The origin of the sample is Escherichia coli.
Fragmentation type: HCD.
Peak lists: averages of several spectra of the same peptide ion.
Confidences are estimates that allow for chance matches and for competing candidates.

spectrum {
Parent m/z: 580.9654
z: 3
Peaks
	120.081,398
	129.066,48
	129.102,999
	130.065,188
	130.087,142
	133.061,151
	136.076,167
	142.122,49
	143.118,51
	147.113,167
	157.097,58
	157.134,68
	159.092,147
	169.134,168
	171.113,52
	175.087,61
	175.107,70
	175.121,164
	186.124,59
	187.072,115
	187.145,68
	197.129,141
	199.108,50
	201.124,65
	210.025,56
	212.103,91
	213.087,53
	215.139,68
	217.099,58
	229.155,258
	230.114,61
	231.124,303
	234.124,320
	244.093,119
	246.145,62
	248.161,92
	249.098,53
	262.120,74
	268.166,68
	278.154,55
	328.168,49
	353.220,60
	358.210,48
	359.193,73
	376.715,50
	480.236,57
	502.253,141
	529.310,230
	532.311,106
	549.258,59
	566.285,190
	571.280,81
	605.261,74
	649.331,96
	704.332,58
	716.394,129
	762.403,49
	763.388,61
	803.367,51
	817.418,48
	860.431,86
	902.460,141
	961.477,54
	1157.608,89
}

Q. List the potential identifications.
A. NFGKHPVTPW(no2)GVQTK
Confidence: near certain
Other contenders: none in contention

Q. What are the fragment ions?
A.
120.08,imm. F
129.10,y1-H2O
130.09,y1-NH3
147.11,y1
159.09,imm. W
234.12,a2
248.16,y2
262.12,b2
358.21,y3-H2O
359.19,y3-NH3
532.31,y5
566.29,b5-H2O
762.40,b7-H2O
860.43,y7
961.48,y8
1157.61,y10

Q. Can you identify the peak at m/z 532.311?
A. m/z: 532.311 | Ion: y5 | Description: the last 5 residues (GVQTK), charge 1+

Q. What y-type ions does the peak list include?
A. y1, y2, y5, y7, y8 and y10.

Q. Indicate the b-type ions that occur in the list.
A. b2.